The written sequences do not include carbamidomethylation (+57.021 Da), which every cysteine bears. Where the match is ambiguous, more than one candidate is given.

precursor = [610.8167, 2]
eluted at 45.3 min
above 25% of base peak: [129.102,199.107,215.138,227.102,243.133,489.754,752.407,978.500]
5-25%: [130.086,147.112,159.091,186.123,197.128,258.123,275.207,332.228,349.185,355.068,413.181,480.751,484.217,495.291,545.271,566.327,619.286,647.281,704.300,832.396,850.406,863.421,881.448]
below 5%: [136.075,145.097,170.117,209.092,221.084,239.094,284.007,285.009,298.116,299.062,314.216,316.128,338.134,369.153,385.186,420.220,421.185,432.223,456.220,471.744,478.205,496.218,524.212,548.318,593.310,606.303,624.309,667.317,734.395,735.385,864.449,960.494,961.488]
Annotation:
mz,ion
147.112,y1 +K
275.207,y2 +K
332.228,y3 +G
495.291,y4 +Y
566.327,y5 +A
752.407,y6 +W
881.448,y7 +E
978.500,y8 +P
489.754,y8^2
243.133,b2 +IE
129.102,y1-18
130.086,y1-17
314.216,y3-18
735.385,y6-17
432.223,y7-18^2
960.494,y8-18
480.751,y8-18^2
545.271,y9-18^2
215.138,a2
186.123,int GK
199.107,int EP-28
209.092,int EP-18
227.102,int EP
258.123,int WA
298.116,int EW-18
316.128,int EW
349.185,int YGK
413.181,int PEW
420.220,int AYGK
421.185,int WAY
478.205,int WAYG
484.217,int PEWA
647.281,int PEWAY
704.300,int PEWAYG
136.075,imm Y
159.091,imm W
Possible sequences:
  IEPEWAYGKK	0.99
Chemical formula: C58H85N13O16; Error: -4.0 ppm; Taxon: Homo sapiens; Stretches of unproven order: I1-E2

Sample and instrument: Taxon: Homo sapiens. Method used for fragmentation: HCD.